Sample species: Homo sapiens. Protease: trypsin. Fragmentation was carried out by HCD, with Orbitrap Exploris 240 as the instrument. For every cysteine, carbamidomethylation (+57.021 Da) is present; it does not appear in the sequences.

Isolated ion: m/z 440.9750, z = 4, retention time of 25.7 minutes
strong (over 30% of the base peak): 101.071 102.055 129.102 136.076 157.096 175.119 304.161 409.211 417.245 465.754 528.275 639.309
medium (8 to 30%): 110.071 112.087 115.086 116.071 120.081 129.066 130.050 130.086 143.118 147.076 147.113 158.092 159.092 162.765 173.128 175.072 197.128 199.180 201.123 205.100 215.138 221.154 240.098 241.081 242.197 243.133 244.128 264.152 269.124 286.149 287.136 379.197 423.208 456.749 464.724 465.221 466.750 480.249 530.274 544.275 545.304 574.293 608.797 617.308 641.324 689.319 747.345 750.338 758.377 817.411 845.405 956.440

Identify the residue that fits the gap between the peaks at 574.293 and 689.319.
The separation is 115.026, consistent with aspartate (D) at residue mass 115.027.

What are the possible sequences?
SSDRKDGVLEEQIER
ID confidence: 0.99

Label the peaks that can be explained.
y1 +R = 175.119 | y2 +E = 304.161 | y3 +I = 417.245 | y4 +Q = 545.304 | b2 +SS = 175.072 | b5 +DRK = 574.293 | b6 +D = 689.319 | b8 +GV = 845.405 | b8^2 = 423.208 | b10^2 +LE = 544.275 | b11^2 +E = 608.797 | y1-NH3 = 158.092 | y2-H2O = 286.149 | y2-NH3 = 287.136 | y4-NH3 = 528.275 | y4-H2O^2 = 264.152 | a2 = 147.076 | a8 = 817.411 | Imm-Q = 101.071 | Imm-E = 102.055 | Imm-R-NH3 = 112.087

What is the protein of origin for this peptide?
Nuclear cap-binding protein subunit 1 (NCBP1, Q09161), residues 680 to 694.

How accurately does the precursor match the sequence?
Referenced to the computed m/z of 440.9748, the error is +0.5 ppm.

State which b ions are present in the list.
b2, b5, b6, b8, b10 and b11.

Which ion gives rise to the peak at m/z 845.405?
Assignment for m/z 845.405: b8, i.e. the first 8 residues (SSDRKDGV), charge 1+.